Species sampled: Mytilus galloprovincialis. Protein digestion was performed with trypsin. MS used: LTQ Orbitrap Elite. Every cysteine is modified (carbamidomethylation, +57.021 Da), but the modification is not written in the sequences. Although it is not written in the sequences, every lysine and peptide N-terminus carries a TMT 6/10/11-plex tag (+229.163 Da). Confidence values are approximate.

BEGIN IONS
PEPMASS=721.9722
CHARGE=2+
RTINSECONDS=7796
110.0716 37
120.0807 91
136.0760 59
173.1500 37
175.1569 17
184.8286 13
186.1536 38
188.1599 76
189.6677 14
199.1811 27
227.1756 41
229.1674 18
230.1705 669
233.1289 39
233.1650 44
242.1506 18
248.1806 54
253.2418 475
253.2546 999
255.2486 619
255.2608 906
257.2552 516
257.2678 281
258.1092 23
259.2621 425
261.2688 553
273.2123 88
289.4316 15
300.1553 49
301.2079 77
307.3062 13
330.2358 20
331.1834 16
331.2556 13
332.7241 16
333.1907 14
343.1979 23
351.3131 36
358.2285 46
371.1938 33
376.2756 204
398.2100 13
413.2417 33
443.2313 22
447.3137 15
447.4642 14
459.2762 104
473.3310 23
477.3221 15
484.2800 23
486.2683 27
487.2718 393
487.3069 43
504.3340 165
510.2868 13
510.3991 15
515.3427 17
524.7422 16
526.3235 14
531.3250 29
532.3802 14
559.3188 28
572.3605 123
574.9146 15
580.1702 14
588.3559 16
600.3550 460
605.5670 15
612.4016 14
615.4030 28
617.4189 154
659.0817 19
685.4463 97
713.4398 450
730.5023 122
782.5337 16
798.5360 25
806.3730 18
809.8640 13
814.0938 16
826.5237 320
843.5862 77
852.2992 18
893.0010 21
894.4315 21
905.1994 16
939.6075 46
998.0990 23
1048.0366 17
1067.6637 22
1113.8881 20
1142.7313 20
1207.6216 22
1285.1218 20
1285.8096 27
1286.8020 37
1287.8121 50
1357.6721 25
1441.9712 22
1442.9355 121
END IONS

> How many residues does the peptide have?
Its length is 9 residues.

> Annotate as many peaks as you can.
376.2756	y1
504.3340	y2
617.4189	y3
730.5023	y4
843.5862	y5
1142.7313	y8
301.2079	b1
358.2285	b2
487.2718	b3
600.3550	b4
713.4398	b5
826.5237	b6
939.6075	b7
1067.6637	b8
487.3069	y2-NH3
273.2123	a1
330.2358	a2
459.2762	a3
572.3605	a4
685.4463	a5
1442.9355	p
300.1553	internal GEL
413.2417	internal GELI
230.1705	tag ion

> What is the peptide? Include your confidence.
1) AGELILIQK (prob. 99%)